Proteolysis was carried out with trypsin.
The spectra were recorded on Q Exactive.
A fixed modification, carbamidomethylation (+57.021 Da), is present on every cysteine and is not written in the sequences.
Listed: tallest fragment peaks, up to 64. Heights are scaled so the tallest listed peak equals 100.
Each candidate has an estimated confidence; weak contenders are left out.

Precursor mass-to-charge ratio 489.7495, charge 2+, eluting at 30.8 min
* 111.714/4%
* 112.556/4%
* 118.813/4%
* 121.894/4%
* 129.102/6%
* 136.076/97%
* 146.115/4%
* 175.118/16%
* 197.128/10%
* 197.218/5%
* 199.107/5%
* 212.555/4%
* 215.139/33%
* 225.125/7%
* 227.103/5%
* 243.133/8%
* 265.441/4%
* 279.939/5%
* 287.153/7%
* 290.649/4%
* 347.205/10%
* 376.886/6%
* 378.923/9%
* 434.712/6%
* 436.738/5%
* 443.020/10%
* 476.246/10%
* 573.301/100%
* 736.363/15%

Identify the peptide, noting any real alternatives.
ELYPETAR - 0.99

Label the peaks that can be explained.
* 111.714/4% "?"
* 112.556/4% "?"
* 118.813/4% "?"
* 121.894/4% "?"
* 129.102/6% "?"
* 136.076/97% "imm Y"
* 146.115/4% "?"
* 175.118/16% "y_1"
* 197.128/10% "?"
* 197.218/5% "?"
* 199.107/5% "PE-CO internal"
* 212.555/4% "?"
* 215.139/33% "a_2"
* 225.125/7% "b_2-H2O"
* 227.103/5% "PE internal"
* 243.133/8% "b_2"
* 265.441/4% "?"
* 279.939/5% "?"
* 287.153/7% "y_5++"
* 290.649/4% "?"
* 347.205/10% "y_3"
* 376.886/6% "?"
* 378.923/9% "?"
* 434.712/6% "?"
* 436.738/5% "?"
* 443.020/10% "?"
* 476.246/10% "y_4"
* 573.301/100% "y_5"
* 736.363/15% "y_6"

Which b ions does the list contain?
b2.